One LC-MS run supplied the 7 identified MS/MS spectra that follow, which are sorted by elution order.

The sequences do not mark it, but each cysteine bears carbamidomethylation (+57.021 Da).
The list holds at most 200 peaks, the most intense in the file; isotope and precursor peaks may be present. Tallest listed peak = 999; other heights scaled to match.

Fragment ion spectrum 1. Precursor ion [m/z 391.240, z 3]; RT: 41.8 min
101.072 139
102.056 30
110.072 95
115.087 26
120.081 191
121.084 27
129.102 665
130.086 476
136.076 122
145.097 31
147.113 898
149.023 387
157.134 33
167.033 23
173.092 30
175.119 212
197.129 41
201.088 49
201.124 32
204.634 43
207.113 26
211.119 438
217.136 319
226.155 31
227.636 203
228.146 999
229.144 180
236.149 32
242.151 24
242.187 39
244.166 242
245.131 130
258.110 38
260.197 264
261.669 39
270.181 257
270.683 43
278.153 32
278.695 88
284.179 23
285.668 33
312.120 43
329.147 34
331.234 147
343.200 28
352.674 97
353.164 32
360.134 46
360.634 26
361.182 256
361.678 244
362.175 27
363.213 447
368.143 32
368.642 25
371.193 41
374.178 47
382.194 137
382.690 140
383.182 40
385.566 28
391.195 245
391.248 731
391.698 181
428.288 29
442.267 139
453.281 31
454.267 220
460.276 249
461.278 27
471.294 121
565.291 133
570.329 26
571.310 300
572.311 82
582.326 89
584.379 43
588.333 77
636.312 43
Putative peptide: KKVDIQEALK
Est. probability: 99%
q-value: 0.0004
Fragment ions:
- imm Q, 101.072
- imm E, 102.056
- b2^2, 129.102
- y1-NH3, 130.086
- y1, 147.113
- b4-NH3^2, 227.636
- b4^2, 236.149
- y2-H2O, 242.187
- y2, 260.197
- b5-NH3^2, 284.179
- y5-H2O^2, 285.668
- QEA internal, 329.147
- y3, 331.234
- KVD internal, 343.200
- IQE internal, 371.193
- prec-NH3^3, 385.566
- y4-H2O, 442.267
- b4-H2O, 453.281
- b4-NH3, 454.267
- y4, 460.276
- y4 iso1, 461.278
- b4, 471.294
- y5-H2O, 570.329
- y5-NH3, 571.310
- y5-NH3 iso1, 572.311
- b5, 584.379
- y5, 588.333

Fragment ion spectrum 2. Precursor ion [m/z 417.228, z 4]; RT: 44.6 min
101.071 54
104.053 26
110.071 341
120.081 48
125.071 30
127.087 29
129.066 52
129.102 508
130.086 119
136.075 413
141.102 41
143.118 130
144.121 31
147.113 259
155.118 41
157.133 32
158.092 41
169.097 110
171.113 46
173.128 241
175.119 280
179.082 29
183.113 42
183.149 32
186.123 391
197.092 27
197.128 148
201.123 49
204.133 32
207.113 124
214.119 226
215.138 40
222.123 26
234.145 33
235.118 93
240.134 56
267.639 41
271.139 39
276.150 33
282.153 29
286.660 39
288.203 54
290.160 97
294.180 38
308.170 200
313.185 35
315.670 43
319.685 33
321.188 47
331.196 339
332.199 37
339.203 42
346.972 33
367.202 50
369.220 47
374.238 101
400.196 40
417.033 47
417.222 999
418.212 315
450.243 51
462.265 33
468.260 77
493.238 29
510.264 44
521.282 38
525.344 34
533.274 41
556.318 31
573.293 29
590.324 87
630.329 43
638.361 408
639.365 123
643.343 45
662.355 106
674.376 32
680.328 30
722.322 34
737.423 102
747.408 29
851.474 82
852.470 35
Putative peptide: EKVNGSTVNVGIHPSK
Est. probability: 90%
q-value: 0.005
Fragment ions:
- imm H, 110.071
- y1-H2O, 129.102
- y1-NH3, 130.086
- y1, 147.113
- y2, 234.145
- b2-H2O, 240.134
- VNG internal, 271.139
- GIH internal, 308.170
- y3-H2O, 313.185
- y6^2, 319.685
- y3, 331.196
- y3 iso1, 332.199
- b3-H2O, 339.203
- y7^2, 369.220
- y4-H2O, 450.243
- y4, 468.260
- b5-H2O, 510.264
- y6, 638.361
- y6 iso1, 639.365
- y7, 737.423
- y8, 851.474
- y8 iso1, 852.470

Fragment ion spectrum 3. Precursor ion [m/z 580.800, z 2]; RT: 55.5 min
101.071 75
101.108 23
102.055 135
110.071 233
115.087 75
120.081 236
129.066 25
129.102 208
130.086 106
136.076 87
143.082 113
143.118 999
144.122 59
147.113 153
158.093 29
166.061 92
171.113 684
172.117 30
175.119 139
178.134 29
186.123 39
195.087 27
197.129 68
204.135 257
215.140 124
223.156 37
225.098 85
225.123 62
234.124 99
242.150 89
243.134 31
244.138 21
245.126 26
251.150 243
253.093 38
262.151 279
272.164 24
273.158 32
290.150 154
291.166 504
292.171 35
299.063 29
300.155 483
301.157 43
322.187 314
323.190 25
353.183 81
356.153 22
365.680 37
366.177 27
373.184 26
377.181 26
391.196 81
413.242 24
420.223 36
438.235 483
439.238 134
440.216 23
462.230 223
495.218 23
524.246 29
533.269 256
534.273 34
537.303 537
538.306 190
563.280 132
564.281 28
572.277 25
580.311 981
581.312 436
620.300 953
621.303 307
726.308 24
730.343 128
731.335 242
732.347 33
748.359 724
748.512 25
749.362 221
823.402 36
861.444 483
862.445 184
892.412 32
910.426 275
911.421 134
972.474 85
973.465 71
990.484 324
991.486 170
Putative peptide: GLELQSAAESR
Est. probability: 99%
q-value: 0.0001
Fragment ions:
- imm Q, 101.071
- imm E, 102.055
- AA-CO internal, 115.087
- AA internal, 143.082
- a2, 143.118
- a2 iso1, 144.122
- y1-NH3, 158.093
- b2, 171.113
- b2 iso1, 172.117
- y1, 175.119
- LE-CO internal, 215.140
- LE-H2O internal, 225.123
- LQ internal, 242.150
- LE internal, 243.134
- y2-H2O, 244.138
- y2-NH3, 245.126
- y2, 262.151
- a3, 272.164
- b3, 300.155
- b3 iso1, 301.157
- y7-H2O^2, 365.680
- y3-H2O, 373.184
- y3, 391.196
- b4, 413.242
- y4, 462.230
- y5, 533.269
- y5 iso1, 534.273
- y6, 620.300
- y6 iso1, 621.303
- y7-H2O, 730.343
- y7-NH3, 731.335
- y7, 748.359
- y7 iso1, 749.362
- y8, 861.444
- y8 iso1, 862.445
- y9-H2O, 972.474
- y9-NH3, 973.465
- y9, 990.484
- y9 iso1, 991.486

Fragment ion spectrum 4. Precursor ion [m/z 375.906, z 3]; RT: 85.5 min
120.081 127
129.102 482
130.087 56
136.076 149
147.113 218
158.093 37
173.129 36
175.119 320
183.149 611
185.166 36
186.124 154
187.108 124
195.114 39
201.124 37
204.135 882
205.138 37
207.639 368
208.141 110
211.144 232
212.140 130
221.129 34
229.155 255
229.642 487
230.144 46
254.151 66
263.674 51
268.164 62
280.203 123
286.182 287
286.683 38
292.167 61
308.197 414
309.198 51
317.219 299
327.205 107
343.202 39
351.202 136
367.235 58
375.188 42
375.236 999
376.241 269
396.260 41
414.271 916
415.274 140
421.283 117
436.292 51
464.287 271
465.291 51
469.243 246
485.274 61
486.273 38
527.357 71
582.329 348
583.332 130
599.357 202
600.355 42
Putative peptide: YKPPILPIGK
Est. probability: 99%
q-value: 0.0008
Fragment ions:
- y1-H2O, 129.102
- y1-NH3, 130.087
- imm Y, 136.076
- y1, 147.113
- PI-CO internal, 183.149
- y2-H2O, 186.124
- y2-NH3, 187.108
- b3^2, 195.114
- y2, 204.135
- y2 iso1, 205.138
- y4^2, 207.639
- y4^2 iso1, 208.141
- PI internal, 211.144
- PIG internal, 268.164
- b2, 292.167
- PPI internal, 308.197
- PPI internal iso1, 309.198
- y3, 317.219
- y4-H2O, 396.260
- y4, 414.271
- y4 iso1, 415.274
- PPIL internal, 421.283
- KPPI internal, 436.292
- b4-NH3, 469.243
- y5, 527.357
- b5-NH3, 582.329
- b5-NH3 iso1, 583.332
- b5, 599.357
- b5 iso1, 600.355

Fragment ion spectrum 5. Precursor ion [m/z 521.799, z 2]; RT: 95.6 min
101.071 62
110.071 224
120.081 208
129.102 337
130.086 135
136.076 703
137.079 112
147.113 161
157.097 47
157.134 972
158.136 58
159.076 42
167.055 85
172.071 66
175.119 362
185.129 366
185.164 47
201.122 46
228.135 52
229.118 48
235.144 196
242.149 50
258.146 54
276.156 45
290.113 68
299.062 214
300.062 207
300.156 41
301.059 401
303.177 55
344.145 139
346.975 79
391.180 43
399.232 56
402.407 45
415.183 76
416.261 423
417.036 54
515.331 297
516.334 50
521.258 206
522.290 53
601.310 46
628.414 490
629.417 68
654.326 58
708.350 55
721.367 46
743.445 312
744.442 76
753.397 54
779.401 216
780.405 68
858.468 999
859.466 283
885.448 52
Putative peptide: ALDDLVIQR
Est. probability: 99%
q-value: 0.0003
Fragment ions:
- imm Q, 101.071
- a2, 157.134
- a2 iso1, 158.136
- y1, 175.119
- b2, 185.129
- LD-CO internal, 201.122
- LD internal, 229.118
- IQ internal, 242.149
- b3, 300.156
- y2, 303.177
- LDD internal, 344.145
- y3-NH3, 399.232
- b4, 415.183
- y3, 416.261
- y4, 515.331
- y4 iso1, 516.334
- y5, 628.414
- y5 iso1, 629.417
- y6, 743.445
- y6 iso1, 744.442
- y7, 858.468
- y7 iso1, 859.466

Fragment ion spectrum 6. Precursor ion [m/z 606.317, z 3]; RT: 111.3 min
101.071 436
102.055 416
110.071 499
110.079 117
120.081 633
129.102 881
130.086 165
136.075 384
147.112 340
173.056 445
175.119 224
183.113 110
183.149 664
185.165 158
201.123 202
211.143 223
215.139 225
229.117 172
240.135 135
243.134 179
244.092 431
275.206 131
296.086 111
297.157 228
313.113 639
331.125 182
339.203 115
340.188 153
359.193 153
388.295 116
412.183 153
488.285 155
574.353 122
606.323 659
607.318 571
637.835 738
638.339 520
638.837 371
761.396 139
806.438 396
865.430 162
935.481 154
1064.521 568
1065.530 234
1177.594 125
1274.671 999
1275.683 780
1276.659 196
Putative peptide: IDQSVPIEETMGELKK
Est. probability: 99%
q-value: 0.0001
Fragment ions:
- imm Q, 101.071
- imm E, 102.055
- y1-H2O, 129.102
- y1-NH3, 130.086
- y1, 147.112
- a2, 201.123
- b2, 229.117
- y2, 275.206
- DQS-H2O internal, 313.113
- DQS internal, 331.125
- PIE internal, 340.188
- y3, 388.295
- y5, 574.353
- y11^2, 637.835
- y11^2 iso1, 638.339
- y11^2 iso2, 638.837
- y7, 806.438
- b8-NH3, 865.430
- y8, 935.481
- y9, 1064.521
- y9 iso1, 1065.530
- y10, 1177.594
- y11, 1274.671
- y11 iso1, 1275.683

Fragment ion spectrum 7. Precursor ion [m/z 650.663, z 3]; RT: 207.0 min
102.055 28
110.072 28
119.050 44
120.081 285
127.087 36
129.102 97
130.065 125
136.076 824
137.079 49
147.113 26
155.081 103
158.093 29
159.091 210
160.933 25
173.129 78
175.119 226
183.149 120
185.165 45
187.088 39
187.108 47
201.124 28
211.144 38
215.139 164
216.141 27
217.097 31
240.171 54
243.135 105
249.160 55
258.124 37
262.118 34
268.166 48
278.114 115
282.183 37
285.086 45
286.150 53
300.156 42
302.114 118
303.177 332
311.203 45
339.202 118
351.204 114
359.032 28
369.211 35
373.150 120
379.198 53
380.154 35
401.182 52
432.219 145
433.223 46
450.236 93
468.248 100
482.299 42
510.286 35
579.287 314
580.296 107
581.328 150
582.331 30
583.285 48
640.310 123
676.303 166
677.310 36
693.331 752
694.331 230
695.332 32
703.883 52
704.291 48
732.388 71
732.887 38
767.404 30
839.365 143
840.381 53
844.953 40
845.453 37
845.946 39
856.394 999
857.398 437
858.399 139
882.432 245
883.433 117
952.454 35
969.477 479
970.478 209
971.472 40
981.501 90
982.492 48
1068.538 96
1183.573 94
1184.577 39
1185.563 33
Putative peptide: LEGPIAWDVLYNFEQR
Est. probability: 99%
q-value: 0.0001
Fragment ions:
- imm E, 102.055
- imm F, 120.081
- GP-CO internal, 127.087
- imm Y, 136.076
- imm Y iso1, 137.079
- GP internal, 155.081
- y1-NH3, 158.093
- imm W, 159.091
- y1, 175.119
- PI-CO internal, 183.149
- PI internal, 211.144
- a2, 215.139
- a2 iso1, 216.141
- b2, 243.135
- AW internal, 258.124
- NF internal, 262.118
- GPI internal, 268.166
- YN internal, 278.114
- PIA internal, 282.183
- y2-NH3, 286.150
- b3, 300.156
- WD internal, 302.114
- y2, 303.177
- GPIA internal, 339.202
- AWD internal, 373.150
- b4-H2O, 379.198
- WDV internal, 401.182
- y3, 432.219
- y3 iso1, 433.223
- a5, 482.299
- b5, 510.286
- y4, 579.287
- y4 iso1, 580.296
- b6, 581.328
- b6 iso1, 582.331
- y9-H2O^2, 583.285
- y5-NH3, 676.303
- y5-NH3 iso1, 677.310
- y5, 693.331
- y5 iso1, 694.331
- y5 iso2, 695.332
- b7, 767.404
- y6-NH3, 839.365
- y6, 856.394
- y6 iso1, 857.398
- y6 iso2, 858.399
- b8, 882.432
- b8 iso1, 883.433
- y7-NH3, 952.454
- y7, 969.477
- y7 iso1, 970.478
- y7 iso2, 971.472
- b9, 981.501
- y8, 1068.538
- y9, 1183.573
- y9 iso1, 1184.577

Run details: Proteins were proteolysed with trypsin. Run on Q Exactive.